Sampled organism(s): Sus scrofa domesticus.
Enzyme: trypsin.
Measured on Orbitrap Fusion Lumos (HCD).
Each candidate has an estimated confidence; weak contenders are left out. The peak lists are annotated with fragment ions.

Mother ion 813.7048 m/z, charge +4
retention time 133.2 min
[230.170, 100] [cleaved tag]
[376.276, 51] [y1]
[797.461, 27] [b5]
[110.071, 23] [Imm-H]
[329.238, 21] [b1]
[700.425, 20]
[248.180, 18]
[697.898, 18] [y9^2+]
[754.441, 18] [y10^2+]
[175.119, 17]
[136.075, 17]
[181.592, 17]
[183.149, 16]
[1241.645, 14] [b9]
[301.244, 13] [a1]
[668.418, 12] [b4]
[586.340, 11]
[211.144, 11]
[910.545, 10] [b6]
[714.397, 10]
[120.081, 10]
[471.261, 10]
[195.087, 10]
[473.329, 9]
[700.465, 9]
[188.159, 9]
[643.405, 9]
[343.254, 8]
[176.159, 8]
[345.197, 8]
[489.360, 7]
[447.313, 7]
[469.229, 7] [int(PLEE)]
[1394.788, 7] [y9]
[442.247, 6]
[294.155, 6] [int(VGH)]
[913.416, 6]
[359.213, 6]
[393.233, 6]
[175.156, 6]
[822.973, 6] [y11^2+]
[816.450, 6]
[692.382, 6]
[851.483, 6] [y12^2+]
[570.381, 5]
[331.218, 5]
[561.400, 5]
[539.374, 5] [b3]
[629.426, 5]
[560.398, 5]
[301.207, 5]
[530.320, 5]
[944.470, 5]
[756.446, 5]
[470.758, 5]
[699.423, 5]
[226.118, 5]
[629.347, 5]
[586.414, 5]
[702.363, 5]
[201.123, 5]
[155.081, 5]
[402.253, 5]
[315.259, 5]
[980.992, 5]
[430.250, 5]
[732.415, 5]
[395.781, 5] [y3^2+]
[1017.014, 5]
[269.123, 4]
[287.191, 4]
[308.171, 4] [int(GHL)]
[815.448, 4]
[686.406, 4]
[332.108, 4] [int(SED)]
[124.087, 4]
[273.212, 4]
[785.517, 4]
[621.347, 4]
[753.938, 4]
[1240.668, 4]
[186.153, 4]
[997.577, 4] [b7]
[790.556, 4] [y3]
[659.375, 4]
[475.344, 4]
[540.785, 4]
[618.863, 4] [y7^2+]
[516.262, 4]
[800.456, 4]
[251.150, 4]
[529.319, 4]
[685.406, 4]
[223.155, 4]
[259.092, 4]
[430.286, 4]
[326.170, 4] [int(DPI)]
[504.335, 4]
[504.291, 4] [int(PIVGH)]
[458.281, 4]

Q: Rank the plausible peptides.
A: [+229.1629]-VPLEELSEDPIVGHLGTSTEEGK[+229.1629]K[+229.1629], almost certain, 99%

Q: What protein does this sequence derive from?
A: tRNA (guanine-N(7)-)-methyltransferase (METTL1, A0A0B8RTG9), residues 221 to 244.

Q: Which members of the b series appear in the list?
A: b1, b3, b4, b5, b6, b7 and b9.

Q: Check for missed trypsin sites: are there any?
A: Total missed: 1 (after K23).

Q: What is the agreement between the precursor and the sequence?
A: The mass error is -0.1 ppm, as the calculated m/z is 813.7049.